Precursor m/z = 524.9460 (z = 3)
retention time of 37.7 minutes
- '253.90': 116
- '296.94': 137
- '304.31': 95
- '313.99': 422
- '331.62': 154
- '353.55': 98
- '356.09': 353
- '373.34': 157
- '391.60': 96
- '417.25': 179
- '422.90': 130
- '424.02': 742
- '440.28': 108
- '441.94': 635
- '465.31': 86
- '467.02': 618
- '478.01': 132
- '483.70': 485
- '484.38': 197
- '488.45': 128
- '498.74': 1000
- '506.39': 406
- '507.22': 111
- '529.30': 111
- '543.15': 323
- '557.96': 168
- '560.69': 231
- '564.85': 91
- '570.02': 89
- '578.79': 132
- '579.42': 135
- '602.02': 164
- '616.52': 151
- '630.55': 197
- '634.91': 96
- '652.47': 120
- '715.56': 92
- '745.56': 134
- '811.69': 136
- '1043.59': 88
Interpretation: GVLTTENIEQAIER - 0.99
Elemental formula: C66H113N19O25
Calculated mass: 1571.8155 Da
Precursor mass error: +0.4 ppm
Protein's organism: Acetobacterium wieringae
Termini: one end was not made by the enzyme
Residues whose order the peaks leave open: G1-L3, T5-N7, E13-R14
Peak identities: y2 = 304.31, y6++ = 373.34, y3 = 417.25, y8-H2O++ = 478.01, y4 = 488.45, b11-H2O++ = 570.02, b11++ = 578.79, y10++ = 602.02, y5 = 616.52, y11++ = 652.47, b7 = 715.56, y6 = 745.56

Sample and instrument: Species listed for the study: Acetobacterium wieringae and Anaerotignum neopropionicum DSM 3847. Experimental condition: strain: Acetobacterium wieringae strain JM + Anaerotignum neopropionicum DSM 3847; material: cell pellet; treatment: carbon monoxide with 20 mM acetate; medium: basal medium with 1 mM formate, 0.1 g/L yeast extract, 20 mM acetate, CO/N2/CO2 (50:30:20) headspace; time: day 15; extract: SDS lysate, in-gel trypsin digest; fraction: gel slice 4. The sample was digested using trypsin. The mass spectrometer used was LTQ Orbitrap, with CID as the fragmentation method. Fragment masses are of low resolution, good to about 0.5 m/z.